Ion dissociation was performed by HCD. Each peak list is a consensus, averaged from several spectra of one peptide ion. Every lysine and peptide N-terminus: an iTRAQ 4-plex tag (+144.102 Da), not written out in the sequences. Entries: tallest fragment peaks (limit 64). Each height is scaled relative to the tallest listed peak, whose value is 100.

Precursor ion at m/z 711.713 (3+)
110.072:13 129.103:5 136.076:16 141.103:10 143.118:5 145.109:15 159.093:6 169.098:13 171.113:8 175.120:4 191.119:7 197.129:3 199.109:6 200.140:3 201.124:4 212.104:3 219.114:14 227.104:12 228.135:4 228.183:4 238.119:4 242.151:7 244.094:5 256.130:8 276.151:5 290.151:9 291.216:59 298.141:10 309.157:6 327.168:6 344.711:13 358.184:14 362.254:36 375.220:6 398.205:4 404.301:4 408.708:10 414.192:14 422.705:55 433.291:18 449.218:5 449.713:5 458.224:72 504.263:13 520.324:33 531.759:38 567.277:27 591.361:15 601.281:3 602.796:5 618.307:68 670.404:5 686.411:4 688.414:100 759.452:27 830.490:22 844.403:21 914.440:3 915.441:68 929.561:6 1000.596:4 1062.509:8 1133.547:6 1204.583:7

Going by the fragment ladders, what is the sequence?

From precursor m/z 711.713 and charge 3+, the neutral mass comes to 2132.117 Da.

y ions in order from the C-terminus, measured from water plus a proton (19.018):
y1 291.216: +272.198 = K(+144.10)
y2 362.254: +71.038 = A
y3 433.291: +71.037 = A
y4 520.324: +87.033 = S
y5 591.361: +71.037 = A
y6 688.414: +97.053 = P
y7 759.452: +71.038 = A
y8 830.490: +71.038 = A
y9 929.561: +99.071 = V
y10 1000.596: +71.035 = A
From the final y ion to the whole peptide (MH+): 1132.53 = a gap of unknown composition

Stepping through the b ions from the N-terminus, beginning from a proton (1.007):
b1 276.151: +275.144 = M with the terminal +144.10
b2 375.220: +99.069 = V
b3 504.263: +129.043 = E
b4 618.307: +114.044 = N
b6 844.403: +226.096 = a gap that could be E + P
b7 915.441: +71.038 = A
b8 1062.509: +147.068 = F
b9 1133.547: +71.038 = A
b10 1204.583: +71.036 = A

Combined: MVEN[226.096]AFAAVAAPASAAK. These steps give only the mass of each gap.

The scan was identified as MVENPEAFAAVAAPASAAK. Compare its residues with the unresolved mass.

226.096 Da is PE, whose residues add up to 226.095.
Its calculated mass is 2132.118 Da, and the precursor gives 2132.117.

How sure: confident
Identified fragments: 141.10 (internal-AP-CO), 143.12 (internal-AV-CO), 145.11 (intact tag), 169.10 (internal-AP), 171.11 (internal-AV), 191.12 (internal-AF-CO), 199.11 (internal-PE-CO), 212.10 (internal-NP), 219.11 (internal-AF), 227.10 (internal-PE), 238.12 (internal-PAS-H2O), 242.15 (internal-AAV), 244.09 (internal-EN), 256.13 (internal-PAS), 276.15 (b(1)), 290.15 (internal-AFA), 291.22 (y(1)), 298.14 (internal-PEA), 327.17 (internal-APAS), 344.71 (y(6)^2), 362.25 (y(2)), 375.22 (b(2)), 398.21 (internal-PASAA), 433.29 (y(3)), 504.26 (b(3)), 520.32 (y(4)), 591.36 (y(5)), 601.28 (b(4)-NH3), 618.31 (b(4)), 670.40 (y(6)-H2O), 688.41 (y(6)), 759.45 (y(7)), 830.49 (y(8)), 844.40 (b(6)), 915.44 (b(7)), 929.56 (y(9)), 1000.60 (y(10)), 1062.51 (b(8)), 1133.55 (b(9)), 1204.58 (b(10))